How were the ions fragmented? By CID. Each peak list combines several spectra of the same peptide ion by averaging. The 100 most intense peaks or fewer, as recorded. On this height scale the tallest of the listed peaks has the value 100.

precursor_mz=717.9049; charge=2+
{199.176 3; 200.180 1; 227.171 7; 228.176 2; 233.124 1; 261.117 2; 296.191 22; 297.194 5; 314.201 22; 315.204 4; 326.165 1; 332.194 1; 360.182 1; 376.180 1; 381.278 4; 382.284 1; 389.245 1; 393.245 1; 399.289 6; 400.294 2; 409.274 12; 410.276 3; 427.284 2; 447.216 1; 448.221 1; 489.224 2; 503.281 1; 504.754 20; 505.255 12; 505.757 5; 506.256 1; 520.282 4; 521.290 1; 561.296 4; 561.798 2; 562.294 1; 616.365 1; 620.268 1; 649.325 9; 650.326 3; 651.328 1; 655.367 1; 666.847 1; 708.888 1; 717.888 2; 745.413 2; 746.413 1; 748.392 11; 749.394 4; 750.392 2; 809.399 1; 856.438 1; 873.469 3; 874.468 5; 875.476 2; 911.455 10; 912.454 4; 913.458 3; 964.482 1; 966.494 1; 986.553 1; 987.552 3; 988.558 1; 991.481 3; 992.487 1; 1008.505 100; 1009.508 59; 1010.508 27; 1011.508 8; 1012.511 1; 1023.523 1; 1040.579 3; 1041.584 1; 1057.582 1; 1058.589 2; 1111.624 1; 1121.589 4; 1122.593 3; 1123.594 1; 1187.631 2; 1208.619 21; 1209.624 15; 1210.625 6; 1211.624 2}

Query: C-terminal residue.
R (arginine).

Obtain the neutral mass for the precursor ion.
(m/z − 1.00728) × 2 = 1433.795 Da.

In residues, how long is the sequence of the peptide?
It has 12 residues.

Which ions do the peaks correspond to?
389.245: y3 +TLR; 520.282: y4 +M; 649.325: y5 +E; 748.392: y6 +V; 911.455: y7 +Y; 1008.505: y8 +P; 504.754: y8++; 1121.589: y9 +I; 561.296: y9++; 1208.619: y10 +S; 227.171: b2 +LI; 314.201: b3 +S; 427.284: b4 +I; 991.481: y8-NH3; 296.191: b3-H2O; 409.274: b4-H2O; 199.176: a2; 399.289: a4; 708.888: precursor-H2O++; 717.888: precursor++; 233.124: int PY-CO; 261.117: int PY; 360.182: int PYV; 489.224: int PYVE; 620.268: int PYVEM; 200.180: a2 isotope; 228.176: b2 isotope; 297.194: b3-H2O isotope; 315.204: b3 isotope; 400.294: a4 isotope; 410.276: b4-H2O isotope; 505.255: y8++ isotope; 505.757: y8++ 2nd isotope; 506.256: y8++ 3rd isotope; 521.290: y4 isotope; 561.798: y9++ isotope; 562.294: y9++ 2nd isotope; 650.326: y5 isotope; 651.328: y5 2nd isotope; 749.394: y6 isotope; 750.392: y6 2nd isotope; 912.454: y7 isotope; 913.458: y7 2nd isotope; 992.487: y8-NH3 isotope; 1009.508: y8 isotope; 1010.508: y8 2nd isotope; 1011.508: y8 3rd isotope; 1122.593: y9 isotope; 1123.594: y9 2nd isotope; 1209.624: y10 isotope; 1210.625: y10 2nd isotope; 1211.624: y10 3rd isotope

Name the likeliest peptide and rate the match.
LISIPYVEMTLR (0.99)